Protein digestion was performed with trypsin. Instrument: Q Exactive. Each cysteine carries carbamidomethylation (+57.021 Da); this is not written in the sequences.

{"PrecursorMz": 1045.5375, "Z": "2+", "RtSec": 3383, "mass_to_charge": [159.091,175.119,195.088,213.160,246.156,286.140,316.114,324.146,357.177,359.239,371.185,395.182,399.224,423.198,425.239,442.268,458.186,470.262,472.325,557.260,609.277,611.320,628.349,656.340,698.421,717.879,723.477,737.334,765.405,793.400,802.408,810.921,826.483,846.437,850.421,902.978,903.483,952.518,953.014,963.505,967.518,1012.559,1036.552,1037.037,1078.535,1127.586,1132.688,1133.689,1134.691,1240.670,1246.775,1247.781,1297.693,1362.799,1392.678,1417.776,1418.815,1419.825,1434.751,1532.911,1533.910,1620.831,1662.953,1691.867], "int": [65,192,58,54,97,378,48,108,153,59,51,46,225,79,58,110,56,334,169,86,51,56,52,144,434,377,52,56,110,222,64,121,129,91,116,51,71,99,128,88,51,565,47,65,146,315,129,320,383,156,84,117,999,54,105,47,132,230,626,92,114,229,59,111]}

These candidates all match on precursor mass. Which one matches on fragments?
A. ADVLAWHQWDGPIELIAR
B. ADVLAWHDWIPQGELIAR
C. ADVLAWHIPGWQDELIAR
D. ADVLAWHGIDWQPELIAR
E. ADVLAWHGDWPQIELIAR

The answer is D. b and y ions matched: 18 for A, 18 for B, 18 for C, 27 for D and 20 for E.

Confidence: fairly confident
Ion assignments: 1297.693 -> y11, 1434.751 -> y12, 1012.559 -> y8, 698.421 -> y6, 286.140 -> b3, 717.879 -> y12^2, 470.262 -> b5, 1127.586 -> y9, 1620.831 -> y13, 399.224 -> b4, 793.400 -> b7, 175.119 -> y1, 472.325 -> y4, 1240.670 -> y10, 1078.535 -> b10, 656.340 -> b6, 826.483 -> y7, 953.014 -> y16^2 isotope, 810.921 -> y13^2, 850.421 -> b8, 1691.867 -> y14, 442.268 -> a5, 765.405 -> a7, 324.146 -> int WH, 1392.678 -> b12, 952.518 -> y16^2, 246.156 -> y2, 846.437 -> y14^2, 963.505 -> b9, 423.198 -> int HGID, 903.483 -> y15^2 isotope, 159.091 -> W immonium, 1037.037 -> precursor-17^2, 802.408 -> y13-17^2, 359.239 -> y3, 195.088 -> int HG, 213.160 -> int VL, 628.349 -> a6, 902.978 -> y15^2, 395.182 -> int AWH